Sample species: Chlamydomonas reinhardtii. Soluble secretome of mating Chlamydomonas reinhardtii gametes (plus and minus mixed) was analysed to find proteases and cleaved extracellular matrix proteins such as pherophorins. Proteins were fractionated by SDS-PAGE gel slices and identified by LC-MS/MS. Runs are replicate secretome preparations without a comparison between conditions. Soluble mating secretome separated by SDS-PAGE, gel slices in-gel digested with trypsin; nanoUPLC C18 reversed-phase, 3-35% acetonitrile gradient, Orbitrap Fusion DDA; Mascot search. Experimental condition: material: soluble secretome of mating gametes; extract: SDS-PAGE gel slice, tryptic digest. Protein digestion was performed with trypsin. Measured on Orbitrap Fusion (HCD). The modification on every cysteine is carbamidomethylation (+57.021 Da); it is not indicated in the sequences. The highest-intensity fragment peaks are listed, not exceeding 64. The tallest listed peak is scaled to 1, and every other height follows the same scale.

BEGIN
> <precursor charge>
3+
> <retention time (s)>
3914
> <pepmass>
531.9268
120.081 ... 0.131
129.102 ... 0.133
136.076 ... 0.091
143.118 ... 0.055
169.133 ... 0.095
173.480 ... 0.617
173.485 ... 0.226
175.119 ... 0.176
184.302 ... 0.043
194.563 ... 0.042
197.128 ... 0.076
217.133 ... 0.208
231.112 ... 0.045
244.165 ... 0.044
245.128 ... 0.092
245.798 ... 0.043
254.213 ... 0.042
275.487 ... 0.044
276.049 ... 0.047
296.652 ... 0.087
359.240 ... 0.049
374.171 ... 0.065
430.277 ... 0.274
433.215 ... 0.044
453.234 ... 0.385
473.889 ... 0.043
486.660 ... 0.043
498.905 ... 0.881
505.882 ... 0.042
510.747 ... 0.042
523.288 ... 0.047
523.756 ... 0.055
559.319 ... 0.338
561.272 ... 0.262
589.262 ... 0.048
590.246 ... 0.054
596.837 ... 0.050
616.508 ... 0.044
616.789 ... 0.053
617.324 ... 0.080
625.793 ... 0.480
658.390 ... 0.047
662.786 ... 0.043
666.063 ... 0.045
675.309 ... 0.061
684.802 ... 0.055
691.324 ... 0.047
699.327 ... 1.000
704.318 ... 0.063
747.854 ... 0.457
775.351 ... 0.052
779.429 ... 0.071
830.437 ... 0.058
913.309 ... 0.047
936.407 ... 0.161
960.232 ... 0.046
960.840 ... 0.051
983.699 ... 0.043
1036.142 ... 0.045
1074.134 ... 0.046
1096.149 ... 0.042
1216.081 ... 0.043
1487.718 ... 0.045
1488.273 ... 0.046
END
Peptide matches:
* VPFETDLAETCRR (prob. 0.99)
PTMs: only the fixed ones
Molecular formula: C67H108N20O23S
Precursor error: -2.0 ppm
Explained intensity: 56%
Cleavages seen: 8 of 12
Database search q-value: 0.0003
Protein match: NADP-dependent oxidoreductase domain-containing protein (CHLRE_10g461900v5, A0A2K3DBZ5)
Species: Chlamydomonas reinhardtii
Stretches of unproven order: L7-E9, T10-R12
Ion assignments: 120.081 imm. F, 169.133 a2+, 175.119 y1+, 197.128 b2+, 217.133 int PF-CO, 245.128 int PF, 296.652 y4++, 374.171 int PFE, 453.234 y7++, 498.905 y12+++, 510.747 y8++, 561.272 y9++, 590.246 int PFETD, 616.789 y10-H2O++, 625.793 y10++, 699.327 y11++, 704.318 y5-NH3+, 747.854 y12++, 775.351 y6-NH3+
Looks chimeric with: KGNEYTAGDVEAALR (3+, m/z 531.93): 359.240 y3+, 430.277 y4+, 559.319 y5+, 658.390 y6+, 830.437 y8+, 936.407 b9+